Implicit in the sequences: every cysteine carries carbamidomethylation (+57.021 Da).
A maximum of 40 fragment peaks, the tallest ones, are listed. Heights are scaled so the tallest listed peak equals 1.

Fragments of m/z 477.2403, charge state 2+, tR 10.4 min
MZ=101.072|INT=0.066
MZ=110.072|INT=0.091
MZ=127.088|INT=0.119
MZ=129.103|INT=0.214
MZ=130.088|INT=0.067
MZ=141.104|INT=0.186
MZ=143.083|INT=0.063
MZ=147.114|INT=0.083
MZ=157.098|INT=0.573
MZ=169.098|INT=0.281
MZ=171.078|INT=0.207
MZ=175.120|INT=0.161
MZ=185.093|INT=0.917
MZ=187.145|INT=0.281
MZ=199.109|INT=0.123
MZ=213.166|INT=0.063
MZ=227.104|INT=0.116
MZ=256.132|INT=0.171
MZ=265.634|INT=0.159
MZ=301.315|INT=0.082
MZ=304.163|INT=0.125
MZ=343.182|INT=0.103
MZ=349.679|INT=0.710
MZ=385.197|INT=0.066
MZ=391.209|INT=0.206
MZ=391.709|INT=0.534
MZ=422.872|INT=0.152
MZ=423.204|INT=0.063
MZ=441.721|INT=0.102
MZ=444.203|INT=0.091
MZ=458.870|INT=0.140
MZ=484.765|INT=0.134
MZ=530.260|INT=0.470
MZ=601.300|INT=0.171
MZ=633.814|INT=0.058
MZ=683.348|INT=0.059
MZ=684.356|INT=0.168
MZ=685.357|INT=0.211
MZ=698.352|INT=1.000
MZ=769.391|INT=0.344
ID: AP(ox)APAPEER - fairly confident
Modified residues: oxidation on P2
Chemical formula: C40H64N12O15
Monoisotopic mass: 952.4614 Da
Error: +4.9 ppm
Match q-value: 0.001
From protein: Adipocyte enhancer-binding protein 1 (AEBP1, Q8IUX7)
Residues: 278-286
Organism: Homo sapiens
Precursor neutral mass: 952.466 Da
Stretches of unproven order: P6-E7
Marked peaks:
MZ=101.072|INT=0.066 (?)
MZ=110.072|INT=0.091 (?)
MZ=127.088|INT=0.119 (?)
MZ=129.103|INT=0.214 (?)
MZ=130.088|INT=0.067 (?)
MZ=141.104|INT=0.186 (internal-AP-CO)
MZ=143.083|INT=0.063 (?)
MZ=147.114|INT=0.083 (?)
MZ=157.098|INT=0.573 (a2)
MZ=169.098|INT=0.281 (internal-AP)
MZ=171.078|INT=0.207 (?)
MZ=175.120|INT=0.161 (y1)
MZ=185.093|INT=0.917 (b2)
MZ=187.145|INT=0.281 (?)
MZ=199.109|INT=0.123 (internal-PE-CO)
MZ=213.166|INT=0.063 (?)
MZ=227.104|INT=0.116 (internal-PE)
MZ=256.132|INT=0.171 (b3)
MZ=265.634|INT=0.159 (y4 2+)
MZ=301.315|INT=0.082 (?)
MZ=304.163|INT=0.125 (y2)
MZ=343.182|INT=0.103 (?)
MZ=349.679|INT=0.710 (y6 2+)
MZ=385.197|INT=0.066 (y7 2+)
MZ=391.209|INT=0.206 (?)
MZ=391.709|INT=0.534 (?)
MZ=422.872|INT=0.152 (?)
MZ=423.204|INT=0.063 (?)
MZ=441.721|INT=0.102 (y8 2+)
MZ=444.203|INT=0.091 (?)
MZ=458.870|INT=0.140 (?)
MZ=484.765|INT=0.134 (?)
MZ=530.260|INT=0.470 (y4)
MZ=601.300|INT=0.171 (y5)
MZ=633.814|INT=0.058 (?)
MZ=683.348|INT=0.059 (?)
MZ=684.356|INT=0.168 (?)
MZ=685.357|INT=0.211 (?)
MZ=698.352|INT=1.000 (y6)
MZ=769.391|INT=0.344 (y7)

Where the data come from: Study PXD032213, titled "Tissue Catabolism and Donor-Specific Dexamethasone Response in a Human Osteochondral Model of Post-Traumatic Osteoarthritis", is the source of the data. The sample comes from Homo sapiens. Experimental condition: material: explant culture medium; clinical group: normal (Collins grade 0-1); treatment: mechanical injury + TNF-alpha/IL-6/sIL-6R; dose: 60% strain impact; 25 ng/mL TNF-alpha + 50 ng/mL IL-6 + 250 ng/mL sIL-6R; time: pooled medium days 3-21; medium: low-glucose phenol red-free DMEM. Proteolysis was carried out with trypsin. The measurements used Q Exactive HF-X as the mass spectrometer and HCD for fragmentation.